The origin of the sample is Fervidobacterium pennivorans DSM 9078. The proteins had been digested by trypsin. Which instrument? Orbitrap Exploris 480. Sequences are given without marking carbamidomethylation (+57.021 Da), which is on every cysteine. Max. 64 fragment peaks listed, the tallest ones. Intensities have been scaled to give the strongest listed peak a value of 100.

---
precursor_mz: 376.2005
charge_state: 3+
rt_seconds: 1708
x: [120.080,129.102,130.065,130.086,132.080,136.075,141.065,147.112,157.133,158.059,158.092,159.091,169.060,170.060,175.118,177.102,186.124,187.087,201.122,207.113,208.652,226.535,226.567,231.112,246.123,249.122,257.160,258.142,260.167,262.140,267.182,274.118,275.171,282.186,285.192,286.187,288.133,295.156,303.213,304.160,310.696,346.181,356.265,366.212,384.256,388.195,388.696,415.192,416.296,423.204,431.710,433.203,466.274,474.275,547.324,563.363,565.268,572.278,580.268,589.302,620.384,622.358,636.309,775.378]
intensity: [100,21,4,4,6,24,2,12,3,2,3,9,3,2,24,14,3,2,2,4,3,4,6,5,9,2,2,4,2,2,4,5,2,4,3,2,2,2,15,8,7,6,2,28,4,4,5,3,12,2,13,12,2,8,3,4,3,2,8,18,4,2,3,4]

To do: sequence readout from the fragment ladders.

Precursor m/z = 376.2005, charge = 3+, neutral mass = 1125.580 Da.

The y ladder begins at 19.018 (water plus a proton) and is read from the C-terminus:
y1 175.118: +156.100 = R
y2 304.160: +129.042 = E
y3 433.203: +129.043 = E
y4 580.268: +147.065 = F
The whole peptide (MH+) lies 546.32 above the last y ion, matching a stretch that the mass alone does not identify

b series from the N-terminal end, starting value H+ (1.007):
b2 186.124: +185.117 = a gap, perhaps G + K
b3 285.192: +99.068 = V
b4 384.256: +99.064 = V
b5 547.324: +163.068 = Y

The steps fix {185.117}VVYFEER, where a mass stands for residues that they leave open.

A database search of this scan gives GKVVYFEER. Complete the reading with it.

GK accounts for the 185.117 gap (calc. 185.116).
Calculated mass 1125.582 Da; observed 1125.580 Da.

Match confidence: confident, 99%
Fragment annotation: 120.080: F immonium, 136.075: Y immonium, 158.092: y1-NH3, 175.118: y1, 186.124: b2, 267.182: b3-H2O, 285.192: b3, 304.160: y2, 356.265: a4, 384.256: b4, 415.192: y3-H2O, 433.203: y3, 547.324: b5, 580.268: y4